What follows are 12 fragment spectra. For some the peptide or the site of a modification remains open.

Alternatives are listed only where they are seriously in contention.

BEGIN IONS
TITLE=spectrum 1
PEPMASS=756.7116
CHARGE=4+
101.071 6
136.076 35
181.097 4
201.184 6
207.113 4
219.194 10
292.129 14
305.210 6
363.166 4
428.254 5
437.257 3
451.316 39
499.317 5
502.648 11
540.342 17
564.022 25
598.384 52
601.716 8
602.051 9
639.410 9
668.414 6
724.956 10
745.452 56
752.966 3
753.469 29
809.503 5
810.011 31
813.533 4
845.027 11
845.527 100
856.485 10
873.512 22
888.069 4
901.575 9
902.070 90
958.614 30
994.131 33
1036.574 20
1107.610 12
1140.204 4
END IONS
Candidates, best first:
- [iTRAQ8plex]-LM[Oxidation]K[iTRAQ8plex]PAIGIGLALLAYQFFK[iTRAQ8plex] isolated at M+1	99%
Calculated mass: 3021.8221 Da
Observed mass: 3022.817 Da (M+1 peak)
Annotated peaks: {"101.071": "imm. Q", "136.076": "imm. Y", "292.129": "internal YQ", "305.210": "cleaved tag", "363.166": "internal AYQ", "437.257": "y4^2", "451.316": "y1", "499.317": "b3^2", "598.384": "y2", "668.414": "b7^2", "724.956": "b8^2", "745.452": "y3", "753.469": "b9^2", "810.011": "b10^2", "845.527": "b11^2", "856.485": "y4-NH3", "873.512": "y4", "902.070": "b12^2", "958.614": "b13^2", "994.131": "b14^2", "1036.574": "y5", "1107.610": "y6"}

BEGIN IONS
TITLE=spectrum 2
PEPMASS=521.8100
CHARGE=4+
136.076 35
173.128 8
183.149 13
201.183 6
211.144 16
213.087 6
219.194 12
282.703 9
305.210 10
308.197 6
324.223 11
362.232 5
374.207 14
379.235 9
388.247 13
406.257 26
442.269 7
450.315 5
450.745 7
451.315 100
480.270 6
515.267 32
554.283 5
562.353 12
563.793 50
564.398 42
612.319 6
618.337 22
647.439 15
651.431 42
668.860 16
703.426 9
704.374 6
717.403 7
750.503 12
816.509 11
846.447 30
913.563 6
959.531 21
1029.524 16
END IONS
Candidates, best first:
- [iTRAQ8plex]-TPDVEIPLYVSLK[iTRAQ8plex] isolated at M+2	99%
Calculated mass: 2081.2234 Da
Observed mass: 2083.211 Da (M+2 peak)
Annotated peaks: {"136.076": "imm. Y", "183.149": "internal IP-CO", "211.144": "internal IP", "213.087": "internal PD", "282.703": "y2^2", "305.210": "cleaved tag", "374.207": "internal PLY", "406.257": "b1", "451.315": "y1", "554.283": "internal PDVEI", "562.353": "y7^2", "564.398": "y2", "618.337": "b3", "651.431": "y3", "717.403": "b4", "750.503": "y4", "846.447": "b5", "913.563": "y5", "959.531": "b6"}

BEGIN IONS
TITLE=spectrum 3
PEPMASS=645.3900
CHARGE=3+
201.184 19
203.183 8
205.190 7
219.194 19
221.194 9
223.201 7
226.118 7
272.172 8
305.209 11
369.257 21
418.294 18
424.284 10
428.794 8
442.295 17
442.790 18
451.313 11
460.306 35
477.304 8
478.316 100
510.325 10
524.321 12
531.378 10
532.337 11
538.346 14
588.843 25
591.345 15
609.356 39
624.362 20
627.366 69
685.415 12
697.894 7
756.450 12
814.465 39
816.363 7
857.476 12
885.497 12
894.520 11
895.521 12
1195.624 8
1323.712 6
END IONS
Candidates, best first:
- [iTRAQ8plex]-K[iTRAQ8plex]FYEAFSK[iTRAQ8plex] isolated at M+2	99%
Calculated mass: 1931.1285 Da
Observed mass: 1933.148 Da (M+2 peak)
Annotated peaks: {"305.209": "cleaved tag", "369.257": "b1^2", "442.790": "b2^2", "451.313": "y1", "524.321": "b3^2", "538.346": "y2", "588.843": "b4^2", "624.362": "b5^2", "685.415": "y3", "697.894": "b6^2", "756.450": "y4", "885.497": "y5", "1195.624": "y7"}

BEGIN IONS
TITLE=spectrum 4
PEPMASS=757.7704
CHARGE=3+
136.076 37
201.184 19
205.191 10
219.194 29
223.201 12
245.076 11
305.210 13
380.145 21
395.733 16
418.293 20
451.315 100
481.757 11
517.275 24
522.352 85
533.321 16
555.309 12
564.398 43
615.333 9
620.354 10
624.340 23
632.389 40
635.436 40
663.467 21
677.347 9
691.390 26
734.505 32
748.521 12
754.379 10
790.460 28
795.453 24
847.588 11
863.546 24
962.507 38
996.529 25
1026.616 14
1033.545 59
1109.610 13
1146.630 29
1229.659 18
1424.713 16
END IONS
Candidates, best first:
- [iTRAQ8plex]-N[Deamidated]IVYSNIDEAIAVLK[iTRAQ8plex]	98%
Calculated mass: 2270.2983 Da
Observed mass: 2270.289 Da
Annotated peaks: {"136.076": "imm. Y", "305.210": "cleaved tag", "451.315": "y1", "533.321": "b2", "564.398": "y2", "632.389": "b3", "663.467": "y3", "734.505": "y4", "795.453": "b4", "847.588": "y5", "996.529": "b6", "1109.610": "b7", "1424.713": "b10"}

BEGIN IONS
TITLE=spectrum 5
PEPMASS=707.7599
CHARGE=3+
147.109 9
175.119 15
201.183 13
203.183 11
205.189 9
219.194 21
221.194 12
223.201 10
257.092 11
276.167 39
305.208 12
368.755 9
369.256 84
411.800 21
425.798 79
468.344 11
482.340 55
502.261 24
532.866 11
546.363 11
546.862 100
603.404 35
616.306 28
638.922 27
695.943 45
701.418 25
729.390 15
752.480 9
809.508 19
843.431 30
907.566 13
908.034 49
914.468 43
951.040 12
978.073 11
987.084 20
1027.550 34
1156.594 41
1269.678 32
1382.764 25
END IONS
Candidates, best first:
- [iTRAQ8plex]-K[iTRAQ8plex]IIEIANINPETR isolated at M+2	99%
Calculated mass: 2118.2622 Da
Observed mass: 2120.258 Da (M+2 peak)
Annotated peaks: {"175.119": "y1", "276.167": "y2", "369.256": "b1^2", "425.798": "b2^2", "482.340": "b3^2", "502.261": "y4", "546.862": "b4^2", "603.404": "b5^2", "616.306": "y5", "638.922": "b6^2", "695.943": "b7^2", "701.418": "parent-NH3^3", "729.390": "y6", "752.480": "b8^2", "809.508": "b9^2", "843.431": "y7", "914.468": "y8", "1027.550": "y9", "1156.594": "y10", "1269.678": "y11", "1382.764": "y12"}

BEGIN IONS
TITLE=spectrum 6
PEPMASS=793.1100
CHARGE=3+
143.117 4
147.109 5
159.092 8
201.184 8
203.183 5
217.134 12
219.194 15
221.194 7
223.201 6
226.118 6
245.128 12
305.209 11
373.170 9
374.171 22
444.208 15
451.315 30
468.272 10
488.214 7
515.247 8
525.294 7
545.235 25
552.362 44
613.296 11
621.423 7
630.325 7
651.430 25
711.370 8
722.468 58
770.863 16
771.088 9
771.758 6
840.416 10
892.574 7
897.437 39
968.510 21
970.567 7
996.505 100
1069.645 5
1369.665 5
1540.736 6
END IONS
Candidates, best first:
- [iTRAQ8plex]-YGWEGVPFENGIAVTK[iTRAQ8plex] isolated at M+2	98%
Calculated mass: 2374.2783 Da
Observed mass: 2376.308 Da (M+2 peak)
Annotated peaks: {"159.092": "imm. W", "217.134": "internal PF-CO", "245.128": "internal PF", "305.209": "cleaved tag", "374.171": "internal PFE", "451.315": "y1", "468.272": "b1", "488.214": "internal PFEN", "525.294": "b2", "545.235": "internal PFENG", "552.362": "y2", "651.430": "y3", "711.370": "b3", "722.468": "y4", "840.416": "b4", "892.574": "y6", "897.437": "b5", "968.510": "a6", "996.505": "b6", "1369.665": "b9", "1540.736": "b11"}

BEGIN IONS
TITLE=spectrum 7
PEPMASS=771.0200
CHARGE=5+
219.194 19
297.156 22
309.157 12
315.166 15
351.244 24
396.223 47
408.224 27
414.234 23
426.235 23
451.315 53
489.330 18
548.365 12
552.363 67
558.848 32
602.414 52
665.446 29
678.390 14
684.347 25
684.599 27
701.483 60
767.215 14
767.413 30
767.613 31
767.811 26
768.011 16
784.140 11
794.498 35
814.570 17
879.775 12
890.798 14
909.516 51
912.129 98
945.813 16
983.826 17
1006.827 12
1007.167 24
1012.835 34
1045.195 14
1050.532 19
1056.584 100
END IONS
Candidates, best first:
- [iTRAQ8plex]-LALVLSNTPFEDDRVGFGDWGEM[Oxidation]K[iTRAQ8plex]PK[iTRAQ8plex] isolated at M+1	70%
- [iTRAQ8plex]-LALVLSNTPFEDDRVGFGDW[Oxidation]GEMK[iTRAQ8plex]PK[iTRAQ8plex] isolated at M+1	15%
- another sequence or form	15%
Too few site-determining ions to place the modification firmly.
Observed mass: 3850.064 Da (M+1 peak)
Annotated peaks (best match): {"297.156": "internal LSN-H2O", "315.166": "internal LSN", "414.234": "internal VLSN", "451.315": "y1", "489.330": "b2", "548.365": "y2", "602.414": "b3", "701.483": "b4", "767.215": "parent-H2O^5", "767.413": "parent-NH3^5", "767.613": "parent-NH3^5+i", "767.811": "parent-NH3^5+2i", "768.011": "parent-NH3^5+3i", "814.570": "b5", "879.775": "y17^3", "912.129": "y18^3", "945.813": "y19^3", "983.826": "y20^3", "1012.835": "y21^3", "1050.532": "y22^3"}

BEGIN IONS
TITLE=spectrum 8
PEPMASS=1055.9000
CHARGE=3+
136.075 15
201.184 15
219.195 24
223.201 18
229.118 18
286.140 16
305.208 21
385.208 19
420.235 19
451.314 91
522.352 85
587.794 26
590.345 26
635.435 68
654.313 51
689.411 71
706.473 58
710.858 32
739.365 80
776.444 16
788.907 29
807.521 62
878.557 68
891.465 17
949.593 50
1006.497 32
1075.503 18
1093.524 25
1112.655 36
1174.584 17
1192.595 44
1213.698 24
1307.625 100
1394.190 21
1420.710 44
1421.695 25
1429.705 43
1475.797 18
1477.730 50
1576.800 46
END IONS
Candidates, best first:
- [iTRAQ8plex]-DGLVSDDSVDLGVIDFTYAATALAK[iTRAQ8plex] isolated at M+1	99%
Calculated mass: 3163.6750 Da
Observed mass: 3164.678 Da (M+1 peak)
Annotated peaks: {"136.075": "imm. Y", "229.118": "internal DL", "286.140": "internal DLG", "385.208": "internal VDLG", "420.235": "b1", "451.314": "y1", "522.352": "y2", "590.345": "b3", "635.435": "y3", "689.411": "b4", "706.473": "y4", "776.444": "b5", "807.521": "y5", "878.557": "y6", "891.465": "b6", "949.593": "y7", "1006.497": "b7", "1075.503": "b8-H2O", "1093.524": "b8", "1112.655": "y8", "1174.584": "b9-H2O", "1192.595": "b9", "1213.698": "y9", "1307.625": "b10", "1420.710": "b11", "1475.797": "y11", "1477.730": "b12", "1576.800": "b13"}

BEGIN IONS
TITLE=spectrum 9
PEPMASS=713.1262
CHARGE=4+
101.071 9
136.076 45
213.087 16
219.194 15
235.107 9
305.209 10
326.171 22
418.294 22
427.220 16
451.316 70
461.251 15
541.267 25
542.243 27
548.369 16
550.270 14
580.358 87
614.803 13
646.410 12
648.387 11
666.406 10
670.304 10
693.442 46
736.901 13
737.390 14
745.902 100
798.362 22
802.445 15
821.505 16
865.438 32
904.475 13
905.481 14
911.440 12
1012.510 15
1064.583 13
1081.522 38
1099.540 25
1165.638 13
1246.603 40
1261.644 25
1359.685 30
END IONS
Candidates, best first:
- [iTRAQ8plex]-LTQ[Deamidated]GC[Carbamidomethyl]FSFLPDLTDQQIEK[iTRAQ8plex]	98%
Calculated mass: 2848.4778 Da
Observed mass: 2848.476 Da
Annotated peaks: {"101.071": "imm. Q", "213.087": "internal PD", "235.107": "internal FS", "326.171": "internal LPD", "418.294": "b1", "427.220": "internal PDLT", "451.316": "y1", "542.243": "internal PDLTD", "580.358": "y2", "648.387": "b3", "670.304": "internal PDLTDQ", "693.442": "y3", "736.901": "y10-H2O^2", "737.390": "y10-NH3^2", "745.902": "y10^2", "802.445": "y11^2", "821.505": "y4", "865.438": "b5", "1012.510": "b6", "1064.583": "y6", "1081.522": "b7-H2O", "1099.540": "b7", "1165.638": "y7", "1246.603": "b8", "1359.685": "b9"}

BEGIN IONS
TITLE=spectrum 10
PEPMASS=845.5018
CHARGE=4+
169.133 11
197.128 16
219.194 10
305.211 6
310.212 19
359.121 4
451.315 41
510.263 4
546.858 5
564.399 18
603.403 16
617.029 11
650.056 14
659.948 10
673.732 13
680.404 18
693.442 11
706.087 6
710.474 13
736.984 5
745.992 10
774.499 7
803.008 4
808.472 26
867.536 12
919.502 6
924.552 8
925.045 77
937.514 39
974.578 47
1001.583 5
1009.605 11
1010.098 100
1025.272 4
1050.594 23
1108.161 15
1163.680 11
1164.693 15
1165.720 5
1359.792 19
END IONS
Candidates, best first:
- [iTRAQ8plex]-IK[iTRAQ8plex]ELIITAGGEN[Deamidated]VAPVLIEDELK[iTRAQ8plex] isolated at M+1	90%
Calculated mass: 3376.9837 Da
Observed mass: 3377.978 Da (M+1 peak)
Annotated peaks: {"169.133": "internal PV-CO", "197.128": "internal PV", "305.211": "cleaved tag", "310.212": "internal PVL", "359.121": "internal GGEN[Deamidated]", "451.315": "y1", "546.858": "b4^2", "564.399": "y2", "603.403": "b5^2", "659.948": "b6^2", "680.404": "y9^2", "693.442": "y3", "710.474": "b7^2", "736.984": "b8-H2O^2", "745.992": "b8^2", "774.499": "b9^2", "803.008": "b10^2", "808.472": "y4", "867.536": "b11^2", "919.502": "y5-H2O", "925.045": "b12^2", "937.514": "y5", "974.578": "b13^2", "1001.583": "b14-NH3^2", "1010.098": "b14^2", "1050.594": "y6", "1108.161": "b16^2", "1163.680": "y7", "1164.693": "b17^2", "1359.792": "y9"}

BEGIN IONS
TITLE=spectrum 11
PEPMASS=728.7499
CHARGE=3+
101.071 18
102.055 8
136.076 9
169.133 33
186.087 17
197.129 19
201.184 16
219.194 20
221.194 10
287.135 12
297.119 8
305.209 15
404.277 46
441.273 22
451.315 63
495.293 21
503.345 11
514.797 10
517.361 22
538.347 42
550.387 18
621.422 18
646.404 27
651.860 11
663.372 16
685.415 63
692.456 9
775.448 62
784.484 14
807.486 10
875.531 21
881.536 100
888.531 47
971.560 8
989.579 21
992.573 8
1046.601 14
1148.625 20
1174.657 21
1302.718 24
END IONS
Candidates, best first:
- [iTRAQ8plex]-VVC[Carbamidomethyl]LVSGELNDAAVK[iTRAQ8plex] isolated at M+2	85%
- [iTRAQ8plex]-VVC[Carbamidomethyl]LVSGELN[Deamidated]DAAVK[iTRAQ8plex] isolated at M+1	15%
Either deamidation, or the instrument picked a heavier isotope.
Calculated mass: 2181.2289 Da
Observed mass: 2183.228 Da (M+2 peak)
Annotated peaks (best match): {"102.055": "imm. E", "305.209": "cleaved tag", "404.277": "b1", "451.315": "y1", "503.345": "b2", "550.387": "y2", "621.422": "y3", "663.372": "b3", "692.456": "y4", "807.486": "y5", "875.531": "b5", "1148.625": "b8"}

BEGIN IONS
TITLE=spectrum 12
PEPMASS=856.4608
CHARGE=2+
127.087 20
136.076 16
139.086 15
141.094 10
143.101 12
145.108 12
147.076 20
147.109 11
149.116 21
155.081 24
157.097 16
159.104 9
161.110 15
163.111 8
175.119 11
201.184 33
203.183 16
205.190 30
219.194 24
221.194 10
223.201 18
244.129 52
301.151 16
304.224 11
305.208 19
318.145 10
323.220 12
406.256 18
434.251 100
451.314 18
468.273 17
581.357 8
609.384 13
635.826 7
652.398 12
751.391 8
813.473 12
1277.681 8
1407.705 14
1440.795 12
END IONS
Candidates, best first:
- [iTRAQ8plex]-EPGYFGFGTK[iTRAQ8plex] isolated at M+1	99%
Calculated mass: 1709.9238 Da
Observed mass: 1710.907 Da (M+1 peak)
Annotated peaks: {"136.076": "imm. Y", "318.145": "internal PGY", "406.256": "a1", "434.251": "b1", "451.314": "y1", "609.384": "y3", "751.391": "b4", "813.473": "y5", "1277.681": "y9"}

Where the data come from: Organism(s): Phaeodactylum tricornutum. Trypsin digestion, iTRAQ 8-plex labelling, fractionation, IMAC phosphopeptide enrichment for phospho runs, LC-MS/MS on LTQ Orbitrap Velos or Velos Pro. Protease: trypsin. The instrument was LTQ Orbitrap Velos.